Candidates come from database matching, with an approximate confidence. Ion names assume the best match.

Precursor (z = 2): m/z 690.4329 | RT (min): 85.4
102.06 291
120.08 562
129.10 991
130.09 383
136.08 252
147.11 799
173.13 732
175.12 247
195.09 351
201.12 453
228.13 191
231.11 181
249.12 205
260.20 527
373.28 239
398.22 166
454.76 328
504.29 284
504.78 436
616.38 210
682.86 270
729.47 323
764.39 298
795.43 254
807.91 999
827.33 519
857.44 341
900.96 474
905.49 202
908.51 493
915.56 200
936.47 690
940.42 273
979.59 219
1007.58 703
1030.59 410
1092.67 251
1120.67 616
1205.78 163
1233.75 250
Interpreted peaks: 129.10 (y1-18), 130.09 (y1-17), 147.11 (y1), 260.20 (y2), 373.28 (y3), 398.22 (b6^2+), 454.76 (b7^2+), 504.29 (b8^2+), 795.43 (b6), 908.51 (b7), 979.59 (a8), 1007.58 (b8), 1092.67 (a9), 1120.67 (b9), 1233.75 (b10)
Potential peptides:
* NWRPQLLVLLK (0.99)
Modifications: none | Elemental formula: C66H110N18O14 | Cleavages seen: 5 of 10 | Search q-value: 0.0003 | Residues the ladder does not order: N1-L6

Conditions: Organism(s): Homo sapiens. Conditions of this sample: material: anti-Flag immunoprecipitate from whole-cell lysate; extract: Flag affinity pull-down, SDS-PAGE gel bands. Protein cleavage by trypsin. Instrument = Q Exactive HF; fragmentation = HCD.